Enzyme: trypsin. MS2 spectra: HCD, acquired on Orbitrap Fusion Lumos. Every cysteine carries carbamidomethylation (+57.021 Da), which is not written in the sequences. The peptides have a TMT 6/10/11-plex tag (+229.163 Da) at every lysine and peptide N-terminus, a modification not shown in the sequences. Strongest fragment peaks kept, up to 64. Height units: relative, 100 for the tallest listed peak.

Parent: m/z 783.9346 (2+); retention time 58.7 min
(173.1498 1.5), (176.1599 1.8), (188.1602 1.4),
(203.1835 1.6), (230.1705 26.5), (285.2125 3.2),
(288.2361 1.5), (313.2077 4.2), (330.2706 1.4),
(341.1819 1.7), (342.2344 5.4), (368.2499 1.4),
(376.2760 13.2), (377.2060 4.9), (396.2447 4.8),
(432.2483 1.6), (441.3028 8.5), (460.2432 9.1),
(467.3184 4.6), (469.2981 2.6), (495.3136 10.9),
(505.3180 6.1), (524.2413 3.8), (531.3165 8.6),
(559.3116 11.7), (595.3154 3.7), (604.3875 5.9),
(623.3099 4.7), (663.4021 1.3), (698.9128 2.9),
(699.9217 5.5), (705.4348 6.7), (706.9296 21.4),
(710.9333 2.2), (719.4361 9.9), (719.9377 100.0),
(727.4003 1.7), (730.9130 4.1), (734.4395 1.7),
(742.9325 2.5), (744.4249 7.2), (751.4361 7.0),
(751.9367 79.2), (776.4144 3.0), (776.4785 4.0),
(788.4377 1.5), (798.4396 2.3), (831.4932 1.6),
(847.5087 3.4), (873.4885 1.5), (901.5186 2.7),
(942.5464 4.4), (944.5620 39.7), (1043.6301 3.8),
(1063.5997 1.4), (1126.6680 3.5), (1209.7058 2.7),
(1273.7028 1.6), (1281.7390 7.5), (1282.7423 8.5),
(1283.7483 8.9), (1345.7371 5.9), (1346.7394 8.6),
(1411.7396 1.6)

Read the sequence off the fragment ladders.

Since the precursor at m/z 783.9346 has charge 2+, its neutral mass is 1565.855 Da.

y ions in order from the C-terminus, measured from water plus a proton (19.018):
y1 376.2760: +357.2582 = K(+229.16)
y2 505.3180: +129.0420 = E
y3 604.3875: +99.0695 = V
y4 705.4348: +101.0473 = T
y5 776.4785: +71.0437 = A
y6 847.5087: +71.0302 = A
y7 944.5620: +97.0533 = P
y8 1043.6301: +99.0681 = V
MH+ minus the last y ion: 523.23 = tentatively M(+15.99) + M(+15.99), after taking off the terminal +229.16

b series, read from the N-terminus, beginning at a proton (1.007):
b1 377.2060: +376.1987 = M(+15.99) with the terminal +229.16
b2 524.2413: +147.0353 = M(+15.99)
b3 623.3099: +99.0686 = V

Peptide matched to the spectrum: M(+15.99)M(+15.99)VPAATVEK, computed mass 1565.856 Da.

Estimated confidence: firm, 99%
Annotation: 376.2760 = y1, 505.3180 = y2, 604.3875 = y3, 705.4348 = y4, 776.4785 = y5, 847.5087 = y6, 944.5620 = y7, 1043.6301 = y8, 377.2060 = b1, 524.2413 = b2, 623.3099 = b3, 1126.6680 = y9-64, 460.2432 = b2-64, 559.3116 = b3-64, 727.4003 = b5-64, 798.4396 = b6-64, 595.3154 = a3, 751.9367 = p-64^2+, 230.1705 = intact tag